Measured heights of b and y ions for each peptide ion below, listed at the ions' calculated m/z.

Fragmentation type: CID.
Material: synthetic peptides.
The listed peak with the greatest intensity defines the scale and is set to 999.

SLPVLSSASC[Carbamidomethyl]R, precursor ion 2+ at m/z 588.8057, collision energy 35
335.150 (20) [y2]
397.245 (20) [b4]
422.182 (60) [y3]
488.748 (999) [y9++]
493.219 (40) [y4]
510.329 (70) [b5]
580.251 (110) [y5]
597.361 (20) [b6]
667.283 (120) [y6]
684.393 (20) [b7]
755.430 (30) [b8]
780.367 (50) [y7]
842.462 (10) [b9]
976.488 (70) [y9]

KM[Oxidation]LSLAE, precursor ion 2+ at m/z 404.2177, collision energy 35
148.060 (400) [y1]
219.098 (220) [y2]
276.138 (20) [b2]
330.691 (120) [b6++]
332.182 (20) [y3]
389.222 (90) [b3]
419.214 (60) [y4]
476.254 (40) [b4]
532.298 (20) [y5]
589.338 (350) [b5]
660.375 (999) [b6]

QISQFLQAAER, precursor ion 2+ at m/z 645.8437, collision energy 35
242.150 (200) [b2]
304.162 (270) [y2]
329.182 (270) [b3]
375.199 (450) [y3]
417.727 (40) [y7++]
446.236 (899) [y4]
457.241 (130) [b4]
481.756 (150) [y8++]
525.272 (230) [y9++]
574.294 (999) [y5]
581.814 (50) [y10++]
604.309 (140) [b5]
687.378 (649) [y6]
717.393 (110) [b6]
834.447 (599) [y7]
845.452 (130) [b7]
916.489 (80) [b8]
962.505 (440) [y8]
987.526 (80) [b9]
1049.537 (769) [y9]
1116.568 (50) [b10]

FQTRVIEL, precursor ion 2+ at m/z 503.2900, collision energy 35
261.145 (140) [y2]
276.134 (200) [b2]
373.221 (70) [b6++]
374.229 (60) [y3]
377.182 (20) [b3]
429.756 (70) [y7++]
437.743 (999) [b7++]
473.297 (30) [y4]
533.283 (60) [b4]
629.398 (60) [y5]
632.352 (160) [b5]
730.446 (549) [y6]
745.436 (829) [b6]
858.504 (20) [y7]
874.478 (390) [b7]

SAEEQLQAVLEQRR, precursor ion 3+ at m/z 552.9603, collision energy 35
159.076 (20) [b2]
288.119 (30) [b3]
351.206 (20) [y5++]
400.741 (20) [y6++]
417.162 (20) [b4]
436.259 (50) [y7++]
500.288 (200) [y8++]
545.220 (10) [b5]
556.830 (20) [y9++]
620.860 (100) [y10++]
685.381 (400) [y11++]
741.881 (20) [b13++]
749.902 (999) [y12++]
785.421 (10) [y13++]
786.363 (20) [b7]

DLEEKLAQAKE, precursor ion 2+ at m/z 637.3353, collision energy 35
229.118 (140) [b2]
276.155 (170) [y2]
330.190 (10) [y6++]
347.193 (220) [y3]
358.161 (120) [b3]
394.237 (30) [y7++]
400.213 (30) [b7++]
458.759 (200) [y8++]
464.243 (20) [b8++]
475.251 (130) [y4]
487.203 (190) [b4]
499.761 (40) [b9++]
523.280 (220) [y9++]
546.288 (420) [y5]
563.809 (170) [b10++]
579.822 (999) [y10++]
615.298 (180) [b5]
659.372 (350) [y6]
728.383 (260) [b6]
787.467 (350) [y7]
799.420 (400) [b7]
916.510 (380) [y8]
927.478 (390) [b8]
998.515 (699) [b9]
1045.552 (200) [y9]
1126.610 (120) [b10]

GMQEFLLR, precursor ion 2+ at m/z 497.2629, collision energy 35
175.119 (120) [y1]
189.069 (100) [b2]
288.203 (350) [y2]
317.128 (100) [b3]
401.287 (230) [y3]
403.232 (999) [y6++]
446.170 (140) [b4]
468.752 (40) [y7++]
548.355 (310) [y4]
593.239 (140) [b5]
677.398 (500) [y5]
706.323 (260) [b6]
805.457 (450) [y6]
819.407 (220) [b7]

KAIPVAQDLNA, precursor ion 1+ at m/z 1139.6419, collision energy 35
410.276 (10) [b4]
509.345 (130) [b5]
560.267 (20) [y5]
580.382 (150) [b6]
631.305 (60) [y6]
708.440 (160) [b7]
823.467 (500) [b8]
827.426 (999) [y8]
936.551 (569) [b9]
940.510 (210) [y9]
1011.547 (50) [y10]
1050.594 (599) [b10]

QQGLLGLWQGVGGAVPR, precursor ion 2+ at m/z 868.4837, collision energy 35
257.124 (10) [b2]
272.172 (280) [y2]
371.240 (160) [y3]
427.230 (50) [b4]
442.277 (40) [y4]
499.299 (150) [y5]
540.314 (90) [b5]
556.320 (699) [y6]
597.336 (20) [b6]
598.830 (20) [y12++]
655.389 (170) [y7]
710.420 (110) [b7]
711.914 (50) [y14++]
712.410 (689) [y8]
740.425 (40) [y15++]
804.454 (30) [y16++]
840.469 (529) [y9]
896.499 (80) [b8]
1024.557 (130) [b9]
1026.548 (999) [y10]
1081.579 (20) [b10]
1139.632 (180) [y11]
1180.647 (180) [b11]
1196.653 (919) [y12]
1237.669 (60) [b12]
1294.690 (20) [b13]
1309.738 (270) [y13]
1365.727 (100) [b14]
1422.822 (20) [y14]
1464.796 (320) [b15]
1479.843 (140) [y15]
1561.849 (10) [b16]

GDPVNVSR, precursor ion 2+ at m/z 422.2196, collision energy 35
173.056 (20) [b2]
262.151 (20) [y2]
336.195 (999) [y6++]
361.219 (10) [y3]
369.177 (20) [b4]
475.262 (50) [y4]
574.331 (10) [y5]
582.288 (20) [b6]
671.383 (60) [y6]

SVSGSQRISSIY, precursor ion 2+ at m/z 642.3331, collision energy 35
182.081 (43) [y1]
274.140 (43) [b3]
295.165 (239) [y2]
382.197 (152) [y3]
408.222 (22) [b8++]
451.738 (43) [b9++]
469.229 (261) [y4]
477.256 (304) [y8++]
495.254 (565) [b10++]
546.252 (22) [b6]
549.283 (890) [y10++]
551.796 (999) [b11++]
582.313 (87) [y5]
702.353 (174) [b7]
738.414 (109) [y6]
815.437 (608) [b8]
866.473 (109) [y7]
902.469 (630) [b9]
953.505 (152) [y8]
989.501 (478) [b10]
1010.527 (87) [y9]
1097.559 (261) [y10]
1102.585 (282) [b11]

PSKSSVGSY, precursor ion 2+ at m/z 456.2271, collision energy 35
182.081 (999) [y1]
185.092 (131) [b2]
244.129 (50) [b5++]
269.113 (464) [y2]
293.663 (20) [b6++]
313.187 (242) [b3]
322.174 (20) [b7++]
326.135 (242) [y3]
364.185 (71) [y7++]
365.690 (394) [b8++]
400.219 (141) [b4]
407.701 (121) [y8++]
425.203 (111) [y4]
487.251 (121) [b5]
512.235 (91) [y5]
586.320 (706) [b6]
599.267 (101) [y6]
643.341 (424) [b7]
727.362 (494) [y7]
730.373 (616) [b8]
814.394 (807) [y8]

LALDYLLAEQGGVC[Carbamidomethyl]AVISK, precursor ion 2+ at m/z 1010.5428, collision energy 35
347.229 (278) [y3]
413.239 (55) [b4]
446.297 (111) [y4]
509.771 (222) [y10++]
517.334 (166) [y5]
574.292 (111) [y11++]
576.303 (166) [b5]
609.811 (111) [y12++]
677.365 (444) [y6]
689.387 (611) [b6]
776.433 (278) [y7]
802.471 (444) [b7]
804.427 (55) [y15++]
833.455 (500) [y8]
861.940 (166) [y16++]
873.508 (278) [b8]
890.476 (999) [y9]
918.482 (111) [y17++]
954.001 (166) [y18++]
1002.551 (278) [b9]
1018.535 (222) [y10]
1130.609 (500) [b10]
1147.578 (666) [y11]
1187.631 (333) [b11]
1218.615 (833) [y12]
1244.652 (111) [b12]
1331.699 (444) [y13]
1343.721 (333) [b13]
1444.783 (166) [y14]
1503.751 (222) [b14]
1574.788 (166) [b15]
1673.857 (555) [b16]
1786.941 (555) [b17]
1873.973 (111) [b18]

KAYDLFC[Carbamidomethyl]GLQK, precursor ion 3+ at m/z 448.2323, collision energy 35
147.113 (80) [y1]
223.142 (10) [y4++]
239.618 (20) [b4++]
275.171 (60) [y2]
296.160 (40) [b5++]
303.157 (370) [y5++]
363.203 (20) [b3]
369.695 (569) [b6++]
376.692 (440) [y6++]
388.255 (30) [y3]
433.234 (50) [y7++]
478.230 (200) [b4]
490.747 (10) [y8++]
534.763 (80) [b9++]
572.279 (10) [y9++]
591.314 (969) [b5]
598.792 (320) [b10++]
605.308 (999) [y5]
607.797 (70) [y10++]
738.382 (230) [b6]
752.376 (140) [y6]
898.413 (10) [b7]